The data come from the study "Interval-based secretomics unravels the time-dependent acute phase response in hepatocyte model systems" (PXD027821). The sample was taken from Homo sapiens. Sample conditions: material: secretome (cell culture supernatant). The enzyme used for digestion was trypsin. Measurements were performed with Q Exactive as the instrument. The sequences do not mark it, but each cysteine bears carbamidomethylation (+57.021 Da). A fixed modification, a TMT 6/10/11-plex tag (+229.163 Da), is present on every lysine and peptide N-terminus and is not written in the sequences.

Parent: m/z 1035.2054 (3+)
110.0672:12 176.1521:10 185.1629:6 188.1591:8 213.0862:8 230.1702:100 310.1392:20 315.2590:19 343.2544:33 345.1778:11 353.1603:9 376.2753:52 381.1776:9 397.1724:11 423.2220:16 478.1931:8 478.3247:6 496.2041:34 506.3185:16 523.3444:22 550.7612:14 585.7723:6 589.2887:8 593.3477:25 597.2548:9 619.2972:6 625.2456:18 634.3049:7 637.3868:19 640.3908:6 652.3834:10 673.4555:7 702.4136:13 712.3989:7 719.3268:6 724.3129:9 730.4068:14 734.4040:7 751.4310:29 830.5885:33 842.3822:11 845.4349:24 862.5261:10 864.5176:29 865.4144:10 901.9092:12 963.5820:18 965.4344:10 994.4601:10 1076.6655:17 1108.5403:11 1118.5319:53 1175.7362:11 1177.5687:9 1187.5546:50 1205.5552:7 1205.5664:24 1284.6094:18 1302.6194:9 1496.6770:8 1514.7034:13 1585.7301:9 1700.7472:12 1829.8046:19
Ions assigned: 376.2753 (y1), 523.3444 (y2), 637.3868 (y3), 751.4310 (y4), 864.5176 (y5), 963.5820 (y6), 1076.6655 (y7), 1175.7362 (y8), 343.2544 (b1), 506.3185 (b2), 593.3477 (b3), 730.4068 (b4), 845.4349 (b5), 423.2220 (b5++), 1118.5319 (b8), 1205.5664 (b9), 1302.6194 (b10), 1514.7034 (b12), 1585.7301 (b13), 1700.7472 (b14), 1829.8046 (b15), 734.4040 (y4-NH3), 712.3989 (b4-H2O), 550.7612 (b8-H2O++), 1187.5546 (b9-H2O), 1284.6094 (b10-H2O), 1496.6770 (b12-H2O), 315.2590 (a1), 478.3247 (a2), 702.4136 (a4), 1177.5687 (a9), 213.0862 (int. PD), 310.1392 (int. PPD), 381.1776 (int. PPDA), 397.1724 (int. DSPP), 496.2041 (int. PPDAD), 625.2456 (int. PPDADE), 230.1702 (cleaved tag)
Leading candidate: IYSHDGTDSPPDADEVVIVLNNFK
P(correct): 0.99
Lower-ranked matches: nothing close
Modified residues: only the fixed ones; Chemical formula: C133[13C]8H217N31[15N]2O45; Calculated monoisotopic mass: 3102.5915 Da; Explained intensity: 76%; Cleavages seen: 20 of 23; Organism: Homo sapiens; Measured neutral mass: 3102.594 Da